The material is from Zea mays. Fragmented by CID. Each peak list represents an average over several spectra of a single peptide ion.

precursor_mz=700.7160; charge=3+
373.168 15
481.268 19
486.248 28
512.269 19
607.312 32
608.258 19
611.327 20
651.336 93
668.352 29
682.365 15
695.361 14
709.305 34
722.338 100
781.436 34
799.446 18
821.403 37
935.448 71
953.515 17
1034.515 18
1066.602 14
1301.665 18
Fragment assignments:
373.168 b4
481.268 internal-PGLVN
486.248 b5
607.312 y5
651.336 y12^2
682.365 b7-H2O
722.338 y6
781.436 b8-H2O
799.446 b8
821.403 y7
935.448 y8
953.515 b10
1034.515 y9
1066.602 b11
1301.665 y12
Proposed peptide: GISDIITVPGLVNVDFADVR, high
Modified residues: none
Theoretical neutral mass: 2099.1263 Da
Backbone bonds with an ion: 9 of 19